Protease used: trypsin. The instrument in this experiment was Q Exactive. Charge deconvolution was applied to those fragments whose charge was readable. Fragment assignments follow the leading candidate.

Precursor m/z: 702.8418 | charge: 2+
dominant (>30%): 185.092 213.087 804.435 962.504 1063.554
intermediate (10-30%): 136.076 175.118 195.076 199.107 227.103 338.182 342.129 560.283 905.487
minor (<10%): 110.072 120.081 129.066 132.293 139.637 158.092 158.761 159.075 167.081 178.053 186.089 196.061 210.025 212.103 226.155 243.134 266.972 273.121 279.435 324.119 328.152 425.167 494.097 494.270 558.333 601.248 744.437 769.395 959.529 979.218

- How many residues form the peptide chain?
  Length: 13 residues.

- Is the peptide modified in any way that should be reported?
  No modifications to list.

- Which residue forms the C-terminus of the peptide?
  R (arginine).

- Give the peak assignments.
  y1 +R 175.118
y2 +Y 338.182
y4 +GV 494.270
y7 +PNV 804.435
y8 +T 905.487
y9 +G 962.504
y10 +T 1063.554
b2 +DP 213.087
b3 +E 342.129
b6 +TGT 601.248
y1-NH3 158.092
b2-H2O 195.076
b3-H2O 324.119
b4-H2O 425.167
a2 185.092
internal TG 159.075
internal TP 199.107
internal PN 212.103
internal PE 227.103
internal PET 328.152
imm. Y 136.076

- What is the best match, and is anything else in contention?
  DPETGTPNVGVYR
P(correct): 99%

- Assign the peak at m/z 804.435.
  The peak at m/z 804.435 belongs to y7, i.e. the last 7 residues (PNVGVYR), charge 1+.

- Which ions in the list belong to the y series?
  y1, y2, y4, y7, y8, y9 and y10.